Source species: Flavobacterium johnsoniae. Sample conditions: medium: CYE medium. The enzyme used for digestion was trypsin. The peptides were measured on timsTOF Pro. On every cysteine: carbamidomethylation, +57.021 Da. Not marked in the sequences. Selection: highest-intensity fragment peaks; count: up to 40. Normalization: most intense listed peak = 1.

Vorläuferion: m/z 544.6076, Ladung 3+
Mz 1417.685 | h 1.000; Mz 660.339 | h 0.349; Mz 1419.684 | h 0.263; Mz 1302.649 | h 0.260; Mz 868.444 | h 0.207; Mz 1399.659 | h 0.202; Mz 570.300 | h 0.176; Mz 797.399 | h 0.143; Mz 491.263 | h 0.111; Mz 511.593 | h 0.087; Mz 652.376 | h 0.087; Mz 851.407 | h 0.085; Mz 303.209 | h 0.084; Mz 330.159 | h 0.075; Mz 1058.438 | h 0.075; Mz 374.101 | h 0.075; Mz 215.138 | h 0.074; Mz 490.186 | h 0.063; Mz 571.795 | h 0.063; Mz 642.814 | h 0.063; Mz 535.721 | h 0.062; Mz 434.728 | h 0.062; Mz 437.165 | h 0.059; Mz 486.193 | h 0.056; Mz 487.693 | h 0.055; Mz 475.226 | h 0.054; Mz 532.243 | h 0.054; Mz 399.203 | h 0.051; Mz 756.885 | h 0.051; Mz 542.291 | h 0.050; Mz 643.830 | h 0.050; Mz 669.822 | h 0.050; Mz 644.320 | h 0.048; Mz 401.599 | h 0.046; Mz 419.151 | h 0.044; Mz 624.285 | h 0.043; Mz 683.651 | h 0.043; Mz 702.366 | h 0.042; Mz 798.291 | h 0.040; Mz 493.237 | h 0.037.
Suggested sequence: TIDYGTIAHNADGKR
Estimated probability: 0.99
Matched intensity: 70% | Peptide ends: one end was not made by the enzyme | Residues the ladder does not order: T1-I2, G5-T6, N10-G13, K14-R15
Fragment assignments: 215.14 b2, 303.21 y2, 330.16 b3, 399.20 y7^2, 434.73 y8^2, 437.17 internal DYGT, 475.23 b4-H2O, 491.26 y9^2, 493.24 b4, 532.24 b5-H2O, 570.30 y11^2, 642.81 y12-H2O^2, 660.34 y6, 756.89 y14-H2O^2, 797.40 y7, 851.41 y8-NH3, 868.44 y8, 1302.65 y12, 1399.66 y13-H2O, 1417.69 y13